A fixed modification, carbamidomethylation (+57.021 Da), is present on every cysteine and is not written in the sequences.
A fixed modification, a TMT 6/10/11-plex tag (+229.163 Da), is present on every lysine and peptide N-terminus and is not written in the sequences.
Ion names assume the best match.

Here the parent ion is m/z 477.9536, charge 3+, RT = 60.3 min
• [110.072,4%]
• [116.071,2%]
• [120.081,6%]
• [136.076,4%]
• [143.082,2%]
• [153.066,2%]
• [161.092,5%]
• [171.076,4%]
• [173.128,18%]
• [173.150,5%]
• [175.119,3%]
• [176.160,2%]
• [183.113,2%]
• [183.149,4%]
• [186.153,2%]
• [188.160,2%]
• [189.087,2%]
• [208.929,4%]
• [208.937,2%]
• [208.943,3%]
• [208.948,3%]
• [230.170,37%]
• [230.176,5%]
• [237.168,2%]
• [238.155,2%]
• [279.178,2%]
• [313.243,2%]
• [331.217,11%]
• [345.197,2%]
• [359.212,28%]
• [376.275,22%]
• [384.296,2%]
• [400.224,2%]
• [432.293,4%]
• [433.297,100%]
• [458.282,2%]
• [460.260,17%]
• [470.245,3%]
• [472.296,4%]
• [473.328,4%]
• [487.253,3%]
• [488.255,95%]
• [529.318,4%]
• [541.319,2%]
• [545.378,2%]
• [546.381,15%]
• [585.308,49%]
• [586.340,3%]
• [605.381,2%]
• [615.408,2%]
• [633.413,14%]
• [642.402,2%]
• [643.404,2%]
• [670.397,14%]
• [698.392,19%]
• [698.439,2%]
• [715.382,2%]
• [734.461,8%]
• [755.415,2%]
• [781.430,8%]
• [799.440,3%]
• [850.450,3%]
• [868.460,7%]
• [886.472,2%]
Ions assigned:
* 376.275 = y1 +K
* 433.297 = y2 +G
* 546.381 = y3 +L
* 633.413 = y4 +S
* 734.461 = y5 +T
* 359.212 = b1 +E
* 488.255 = b2 +E
* 585.308 = b3 +P
* 698.392 = b4 +I
* 799.440 = b5 +T
* 886.472 = b6 +S
* 615.408 = y4-H2O
* 470.245 = b2-H2O
* 781.430 = b5-H2O
* 868.460 = b6-H2O
* 331.217 = a1
* 460.260 = a2
* 670.397 = a4
* 161.092 = TS-CO internal
* 171.076 = TS-H2O internal
* 189.087 = TS internal
* 230.170 = cleaved tag
Likeliest peptide: EEPITSLGK, probability 0.99
Modifications: only the fixed ones
Elemental formula: C58[13C]8H112N12[15N]2O20
Monoisotopic mass: 1430.8386 Da
Explained intensity: 78%
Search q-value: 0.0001
Protein: SH2 domain-containing protein 4A (SH2D4A, Q9H788)
Position in protein: 425-433
Organism: Homo sapiens
Observed mass: 1430.839 Da
Order not shown by the fragments: none

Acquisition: Biological source: Homo sapiens. The sample: run type: fraction series; material: cells; fraction: 3. The proteins were cleaved with trypsin. Instrument: Q Exactive HF (fragmentation by HCD).